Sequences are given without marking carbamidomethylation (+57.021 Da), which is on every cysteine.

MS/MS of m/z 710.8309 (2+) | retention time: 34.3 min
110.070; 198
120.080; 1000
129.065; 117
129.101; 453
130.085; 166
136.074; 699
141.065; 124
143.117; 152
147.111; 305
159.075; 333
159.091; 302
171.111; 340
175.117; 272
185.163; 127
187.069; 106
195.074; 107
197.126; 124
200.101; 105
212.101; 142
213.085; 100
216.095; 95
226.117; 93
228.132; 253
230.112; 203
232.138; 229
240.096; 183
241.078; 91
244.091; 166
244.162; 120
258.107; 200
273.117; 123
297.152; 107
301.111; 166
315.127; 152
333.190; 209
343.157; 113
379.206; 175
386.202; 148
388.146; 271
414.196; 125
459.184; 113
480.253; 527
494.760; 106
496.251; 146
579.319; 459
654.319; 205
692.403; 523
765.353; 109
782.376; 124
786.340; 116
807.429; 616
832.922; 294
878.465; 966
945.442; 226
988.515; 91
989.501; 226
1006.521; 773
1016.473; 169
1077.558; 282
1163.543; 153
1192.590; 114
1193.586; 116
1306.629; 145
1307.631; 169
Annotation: Imm-F 120.08, Imm-Y 136.07, y1-18 129.10, y1 147.11, Imm-W 159.09, b3-17 388.15, y7 945.44, y2 333.19, y5 654.32, a2 230.11, b2 258.11, b2-18 240.10, y8 1016.47, y1-17 130.09, y9 1163.54, y3 496.25, y6 782.38, b4-17 459.18, y6-17 765.35, b2-17 241.08
Likeliest peptide: QEFAYQGTYWK (very high)
Chemical formula: C68H89N15O19 | Matched intensity: 35% | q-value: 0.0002

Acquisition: Recorded for this sample: organism: human gut metagenome; material: feces (ex vivo cultured gut microbiota). The protease here was trypsin. Fragmentation by HCD; spectra measured on Orbitrap Exploris 480.